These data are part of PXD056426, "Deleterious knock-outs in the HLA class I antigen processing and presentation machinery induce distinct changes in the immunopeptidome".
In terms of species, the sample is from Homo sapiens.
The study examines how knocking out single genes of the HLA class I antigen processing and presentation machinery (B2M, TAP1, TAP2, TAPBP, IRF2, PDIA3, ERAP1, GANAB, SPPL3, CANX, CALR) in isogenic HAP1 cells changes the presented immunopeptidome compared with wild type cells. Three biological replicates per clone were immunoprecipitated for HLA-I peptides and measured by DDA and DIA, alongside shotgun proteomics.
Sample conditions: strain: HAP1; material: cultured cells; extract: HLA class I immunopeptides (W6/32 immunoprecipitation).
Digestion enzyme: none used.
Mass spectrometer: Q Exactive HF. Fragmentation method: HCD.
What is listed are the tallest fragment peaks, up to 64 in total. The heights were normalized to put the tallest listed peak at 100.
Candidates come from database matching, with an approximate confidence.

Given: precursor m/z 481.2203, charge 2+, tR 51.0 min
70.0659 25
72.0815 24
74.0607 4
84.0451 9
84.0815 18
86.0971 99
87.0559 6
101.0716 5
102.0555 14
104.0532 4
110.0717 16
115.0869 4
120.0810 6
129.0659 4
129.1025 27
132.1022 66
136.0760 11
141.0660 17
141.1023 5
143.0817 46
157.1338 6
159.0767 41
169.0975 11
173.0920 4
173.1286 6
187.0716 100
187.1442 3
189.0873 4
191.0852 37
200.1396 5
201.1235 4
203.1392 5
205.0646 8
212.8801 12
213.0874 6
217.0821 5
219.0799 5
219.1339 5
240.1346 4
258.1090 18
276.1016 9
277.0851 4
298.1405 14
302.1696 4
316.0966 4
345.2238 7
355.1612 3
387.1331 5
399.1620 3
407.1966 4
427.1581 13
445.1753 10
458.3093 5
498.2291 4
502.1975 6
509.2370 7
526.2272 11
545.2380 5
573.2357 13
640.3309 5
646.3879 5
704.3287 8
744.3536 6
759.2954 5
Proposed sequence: GEAPAEM[Oxidation]GAL - 0.99
Modified residues: oxidation on M7 | Molecular formula: C39H64N10O16S | Precursor mass error: +3.9 ppm | Bonds covered: 6 of 9 | Organism: Homo sapiens | Neutral mass: 960.426 Da
Ions assigned: 132.1022 is y1 | 203.1392 is y2 | 407.1966 is y4 | 704.3287 is y7 | 187.0716 is b2 | 258.1090 is b3 | 355.1612 is b4 | 759.2954 is b8 | 640.3309 is y7-CH4SO | 159.0767 is a2 | 101.0716 is internal GA-CO | 129.0659 is internal GA | 141.1023 is internal AP-CO | 169.0975 is internal AP | 205.0646 is internal M[Oxidation]G | 240.1346 is internal APA | 276.1016 is internal M[Oxidation]GA | 277.0851 is internal EM[Oxidation] | 298.1405 is internal EAP | 445.1753 is internal PAEM[Oxidation] | 502.1975 is internal PAEM[Oxidation]G | 573.2357 is internal PAEM[Oxidation]GA | 70.0659 is P immonium | 84.0451 is E-H2O immonium | 86.0971 is L/I immonium | 102.0555 is E immonium | 104.0532 is M immonium